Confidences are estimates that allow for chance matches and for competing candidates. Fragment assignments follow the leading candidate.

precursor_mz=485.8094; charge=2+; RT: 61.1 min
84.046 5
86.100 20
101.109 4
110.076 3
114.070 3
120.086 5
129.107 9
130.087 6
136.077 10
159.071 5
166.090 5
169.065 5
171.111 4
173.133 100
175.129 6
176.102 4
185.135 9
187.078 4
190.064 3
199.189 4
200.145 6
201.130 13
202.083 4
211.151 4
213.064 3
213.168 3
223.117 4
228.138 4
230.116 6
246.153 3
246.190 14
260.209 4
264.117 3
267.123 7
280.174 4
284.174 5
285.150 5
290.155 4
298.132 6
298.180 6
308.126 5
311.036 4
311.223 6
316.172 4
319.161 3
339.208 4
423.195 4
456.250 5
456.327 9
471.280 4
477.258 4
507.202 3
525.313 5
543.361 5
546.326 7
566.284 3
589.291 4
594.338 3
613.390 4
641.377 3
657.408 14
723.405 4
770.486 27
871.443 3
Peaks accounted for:
| m/z | ion |
|---|---|
| 246.190 | y2 +VK |
| 456.327 | y4 +PL |
| 543.361 | y5 +S |
| 657.408 | y6 +N |
| 770.486 | y7 +L |
| 201.130 | b2 +SI |
| 129.107 | y1-H2O |
| 130.087 | y1-NH3 |
| 594.338 | b6-H2O |
| 173.133 | a2 |
| 200.145 | internal LN-CO |
| 202.083 | internal NS |
| 211.151 | internal PL |
| 213.168 | internal LV |
| 228.138 | internal LN |
| 280.174 | internal SPL-H2O |
| 298.180 | internal SPL |
| 86.100 | Imm-L/I |
| 101.109 | Imm-K |
Sequence: SILNSPLVK
Reliability: almost certain
Mods: none; Precursor mass error: +18.9 ppm; Bonds covered: 5 of 8; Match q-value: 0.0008; Stretches of unproven order: S1-I2, P6-L7, V8-K9

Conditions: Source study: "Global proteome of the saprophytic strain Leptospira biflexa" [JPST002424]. Sample details: organism: Leptospira biflexa; strain: serovar Patoc strain Patoc 1 (Paris); fraction: gel section 9. Proteolysis was carried out with trypsin. Instrument | Q Exactive.